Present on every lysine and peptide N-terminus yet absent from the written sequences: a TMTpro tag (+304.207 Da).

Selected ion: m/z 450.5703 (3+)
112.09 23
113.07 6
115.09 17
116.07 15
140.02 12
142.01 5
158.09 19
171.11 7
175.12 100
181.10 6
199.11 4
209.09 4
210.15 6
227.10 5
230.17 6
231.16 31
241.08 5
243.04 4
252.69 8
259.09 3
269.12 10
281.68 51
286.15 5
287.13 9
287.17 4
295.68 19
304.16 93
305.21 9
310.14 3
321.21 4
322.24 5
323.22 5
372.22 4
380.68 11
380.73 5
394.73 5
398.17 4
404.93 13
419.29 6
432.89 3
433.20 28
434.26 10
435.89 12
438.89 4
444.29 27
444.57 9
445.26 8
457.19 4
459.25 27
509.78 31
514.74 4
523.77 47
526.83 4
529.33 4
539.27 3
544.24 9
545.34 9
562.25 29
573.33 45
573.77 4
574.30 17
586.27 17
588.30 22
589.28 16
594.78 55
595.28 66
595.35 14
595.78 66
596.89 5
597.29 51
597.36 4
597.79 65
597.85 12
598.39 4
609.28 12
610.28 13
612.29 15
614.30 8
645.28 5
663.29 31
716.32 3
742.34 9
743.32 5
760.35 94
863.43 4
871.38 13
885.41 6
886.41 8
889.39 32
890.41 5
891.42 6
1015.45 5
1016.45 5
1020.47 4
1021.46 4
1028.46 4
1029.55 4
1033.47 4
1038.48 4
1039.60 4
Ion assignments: 175.12 is y1, 760.35 is y6, 304.16 is y2, 523.77 is b6 2+, 573.33 is b2-NH3, 889.39 is y7, 663.29 is y5, 231.16 is b1 2+, 562.25 is y4, 433.20 is y3, 459.25 is b5 2+, 112.09 is R-NH3 immonium, 588.30 is b7 2+, 295.68 is b2 2+, 158.09 is y1-NH3, 871.38 is y7-H2O, 380.68 is y6 2+, 544.24 is y4-H2O, 444.57 is parent-H2O 3+, 287.13 is y2-NH3, 305.21 is cleaved tag, 742.34 is y6-H2O, 171.11 is internal PT-CO, 181.10 is internal PT-H2O, 645.28 is y5-H2O, 394.73 is b4 2+, 241.08 is internal EE-H2O, 743.32 is y6-NH3, 286.15 is y2-H2O, 227.10 is internal EP, 209.09 is internal EP-H2O, 287.17 is b2-NH3 2+, 199.11 is internal PT, 457.19 is internal EPTE, 259.09 is internal EE
Top candidate: REPTEEER 0.99
PTMs: only the fixed ones; Precursor error: -1.2 ppm; Bonds covered: 7 of 7; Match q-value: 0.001; Residues the ladder does not order: none

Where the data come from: Sample organism: Homo sapiens. MHC-I peptide immunoprecipitation from melanoma cell lines treated with MEK inhibitors (binimetinib or trametinib), multiplexed quantitative LC-MS/MS on Orbitrap Q Exactive HF-X or Orbitrap Exploris 480. Experimental condition: strain: SK-MEL-2; material: melanoma cells. The proteins were cleaved with trypsin. Instrument = Orbitrap Exploris 480; fragmentation = HCD.